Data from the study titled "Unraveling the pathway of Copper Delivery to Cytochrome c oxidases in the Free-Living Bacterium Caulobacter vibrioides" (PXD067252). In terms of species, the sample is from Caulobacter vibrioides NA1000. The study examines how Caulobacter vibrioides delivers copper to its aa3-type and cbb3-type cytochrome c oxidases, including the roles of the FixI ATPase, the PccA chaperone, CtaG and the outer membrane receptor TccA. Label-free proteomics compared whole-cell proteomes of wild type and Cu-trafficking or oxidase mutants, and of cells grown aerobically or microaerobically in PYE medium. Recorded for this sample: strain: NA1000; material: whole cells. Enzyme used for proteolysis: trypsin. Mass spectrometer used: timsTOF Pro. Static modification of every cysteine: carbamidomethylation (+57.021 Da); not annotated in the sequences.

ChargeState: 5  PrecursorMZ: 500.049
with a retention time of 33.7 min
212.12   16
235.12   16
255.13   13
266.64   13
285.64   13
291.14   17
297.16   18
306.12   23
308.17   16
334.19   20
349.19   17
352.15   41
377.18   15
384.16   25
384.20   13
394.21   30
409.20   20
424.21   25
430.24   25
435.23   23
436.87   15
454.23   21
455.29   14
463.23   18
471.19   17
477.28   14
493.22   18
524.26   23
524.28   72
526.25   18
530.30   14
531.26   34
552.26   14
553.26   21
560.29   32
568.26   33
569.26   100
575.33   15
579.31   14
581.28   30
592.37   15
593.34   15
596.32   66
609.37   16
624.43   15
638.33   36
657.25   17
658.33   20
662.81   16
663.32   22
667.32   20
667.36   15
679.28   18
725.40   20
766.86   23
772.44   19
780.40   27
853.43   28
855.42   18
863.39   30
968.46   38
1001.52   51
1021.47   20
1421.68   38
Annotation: y5 at 596.32; y6 +A at 667.36; y6++ at 334.19; y8 +EG at 853.43; y9 +D at 968.46; b5++ at 285.64; b6 +P at 667.32; b7 +L at 780.40; y5-NH3 at 579.31; y10-H2O at 1021.47; b5-H2O at 552.26
Best candidate: FAVHDPLPAQPHFADEGAANHVR (very likely)
Formula: C112H162N34O32 | Share of listed intensity explained: 18% | Protein match: N-succinylarginine dihydrolase 2 (astB2, Q9A7W1) | Residues: 160-182 | Species: Caulobacter vibrioides | Neutral mass: 2495.209 Da | Order not fixed by the main ion series: F1-D5, P8-A14, E16-G17, A19-R23